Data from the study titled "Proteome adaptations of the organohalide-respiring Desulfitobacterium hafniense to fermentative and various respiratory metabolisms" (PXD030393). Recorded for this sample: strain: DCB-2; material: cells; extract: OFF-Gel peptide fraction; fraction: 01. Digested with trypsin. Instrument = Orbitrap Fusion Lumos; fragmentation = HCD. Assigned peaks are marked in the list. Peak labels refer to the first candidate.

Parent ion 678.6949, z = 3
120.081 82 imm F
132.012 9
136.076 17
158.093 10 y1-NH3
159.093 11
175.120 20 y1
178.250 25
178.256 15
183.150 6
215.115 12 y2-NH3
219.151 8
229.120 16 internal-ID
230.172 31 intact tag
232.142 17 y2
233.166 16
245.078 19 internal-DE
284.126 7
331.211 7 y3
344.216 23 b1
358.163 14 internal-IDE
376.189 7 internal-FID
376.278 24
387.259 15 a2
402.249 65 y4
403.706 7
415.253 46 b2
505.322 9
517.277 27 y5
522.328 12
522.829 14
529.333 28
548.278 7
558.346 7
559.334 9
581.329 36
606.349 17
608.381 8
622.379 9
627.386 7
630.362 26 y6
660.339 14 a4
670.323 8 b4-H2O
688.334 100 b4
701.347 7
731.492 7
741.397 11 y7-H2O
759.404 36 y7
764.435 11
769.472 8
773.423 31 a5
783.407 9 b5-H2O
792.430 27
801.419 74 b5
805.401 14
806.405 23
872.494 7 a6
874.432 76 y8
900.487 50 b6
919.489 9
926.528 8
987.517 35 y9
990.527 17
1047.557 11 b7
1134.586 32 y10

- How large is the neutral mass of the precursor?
  It is 2033.063 Da, since (m/z − 1.00728) × 3 gives that value.

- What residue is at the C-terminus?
  R (arginine).

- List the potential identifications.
  (+229.16)-NAP(+15.99)C(+57.02)IVFIDEIDAVGR [0.90]

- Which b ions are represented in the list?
  b1, b2, b4, b5, b6 and b7.

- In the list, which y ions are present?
  y1, y2, y3, y4, y5, y6, y7, y8, y9 and y10.